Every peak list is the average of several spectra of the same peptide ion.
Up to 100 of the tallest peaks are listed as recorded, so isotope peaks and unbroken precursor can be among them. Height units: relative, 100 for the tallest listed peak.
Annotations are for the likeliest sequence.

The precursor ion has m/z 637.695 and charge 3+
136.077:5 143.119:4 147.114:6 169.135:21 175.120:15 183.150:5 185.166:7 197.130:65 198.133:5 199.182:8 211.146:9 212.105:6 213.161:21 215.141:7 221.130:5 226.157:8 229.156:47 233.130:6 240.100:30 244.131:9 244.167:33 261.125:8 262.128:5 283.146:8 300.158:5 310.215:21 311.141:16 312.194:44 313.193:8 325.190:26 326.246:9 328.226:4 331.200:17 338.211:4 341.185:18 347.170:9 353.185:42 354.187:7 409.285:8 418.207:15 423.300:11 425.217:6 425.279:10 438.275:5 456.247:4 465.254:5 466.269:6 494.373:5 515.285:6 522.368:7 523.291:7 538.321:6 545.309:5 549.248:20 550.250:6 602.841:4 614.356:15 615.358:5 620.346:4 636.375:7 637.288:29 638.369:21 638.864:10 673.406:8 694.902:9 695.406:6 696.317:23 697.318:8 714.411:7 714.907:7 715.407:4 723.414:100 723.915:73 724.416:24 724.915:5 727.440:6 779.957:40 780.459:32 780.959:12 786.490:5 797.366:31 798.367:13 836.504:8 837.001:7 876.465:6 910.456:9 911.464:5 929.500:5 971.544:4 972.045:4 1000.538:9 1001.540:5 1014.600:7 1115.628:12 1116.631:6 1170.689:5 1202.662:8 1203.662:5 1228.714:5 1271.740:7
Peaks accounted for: y1 147.11, y2 244.17, y3 331.20, y9²⁺ 538.32, y10²⁺ 602.84, y12²⁺ 694.90, y13²⁺ 723.41, y14²⁺ 779.96, y15²⁺ 836.50, b2 240.10, b3 353.19, b4 466.27, b5 523.29, y2-H2O 226.16, y3-H2O 313.19, y13-H2O²⁺ 714.41, y13-NH3²⁺ 714.91, a2 212.11, a3 325.19, a4 438.28, internal AEV 300.16, b3 M+1 354.19, y12²⁺ M+1 695.41, y13-NH3²⁺ M+1 715.41, y13²⁺ M+1 723.92, y13²⁺ M+2 724.42, y13²⁺ M+3 724.92, y14²⁺ M+1 780.46, y14²⁺ M+2 780.96, y15²⁺ M+1 837.00
Proposed sequence: Q[Gln->pyro-Glu]QIIGLAEVRDVFKSPK
Posterior probability: 0.99
PTMs: cyclisation to pyroglutamate on Q1
Formula: C87H143N23O25
Organism: Escherichia coli
Residues the ladder does not order: Q1-Q2, L6-A7, V9-K14

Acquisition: In terms of species, the sample is from Escherichia coli. Fragmentation used: HCD.